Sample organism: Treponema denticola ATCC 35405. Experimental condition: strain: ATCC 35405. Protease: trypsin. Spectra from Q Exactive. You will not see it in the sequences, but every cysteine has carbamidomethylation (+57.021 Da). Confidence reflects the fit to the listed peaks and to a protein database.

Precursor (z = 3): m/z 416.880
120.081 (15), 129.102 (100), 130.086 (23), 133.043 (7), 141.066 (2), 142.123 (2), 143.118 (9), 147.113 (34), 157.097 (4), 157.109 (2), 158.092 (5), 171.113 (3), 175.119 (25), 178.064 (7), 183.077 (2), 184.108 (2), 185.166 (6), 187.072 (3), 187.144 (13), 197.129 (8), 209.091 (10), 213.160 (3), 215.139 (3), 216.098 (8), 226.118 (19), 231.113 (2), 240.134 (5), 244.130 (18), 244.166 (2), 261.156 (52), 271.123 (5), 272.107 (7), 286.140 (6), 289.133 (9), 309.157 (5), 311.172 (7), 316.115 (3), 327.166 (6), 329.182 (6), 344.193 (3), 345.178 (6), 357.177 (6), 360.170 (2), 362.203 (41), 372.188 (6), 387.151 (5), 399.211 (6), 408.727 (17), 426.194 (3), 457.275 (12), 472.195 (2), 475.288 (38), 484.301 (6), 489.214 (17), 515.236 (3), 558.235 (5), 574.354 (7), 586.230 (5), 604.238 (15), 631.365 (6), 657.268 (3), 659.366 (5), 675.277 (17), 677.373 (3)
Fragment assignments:
129.102	y1-H2O
130.086	y1-NH3
133.043	a1
143.118	int(AV-CO)
147.113	y1
171.113	int(AV)
185.166	int(VL-CO)
187.072	int(AD)
187.144	int(LT-CO)
197.129	int(LT-H2O)
213.160	int(VL)
215.139	int(LT)
216.098	int(TN)
244.130	y2-NH3
261.156	y2
271.123	b2-H2O
272.107	b2-NH3
286.140	int(DAV)
289.133	b2
311.172	int(KEA-H2O)
316.115	int(EAD)
329.182	int(KEA)
344.193	y3-H2O
345.178	y3-NH3
357.177	int(ADAV)
362.203	y3
387.151	int(EADA)
457.275	y4-H2O
475.288	y4
489.214	b4
574.354	y5
586.230	b5-H2O
604.238	b5
657.268	b6-H2O
675.277	b6
Peptide call: CKEADAVLTNK
Confidence: 98%
Modified residues: only the fixed ones
Elemental formula: C51H89N15O19S
Theoretical neutral mass: 1247.6180 Da
Backbone bonds with an ion: 8 of 10
Source protein: Glycerate dehydrogenase (hprA, Q73M93)
Position in protein: 46-56
Observed mass: 1247.618 Da
Order taken from the database: C1-K2, E3-A4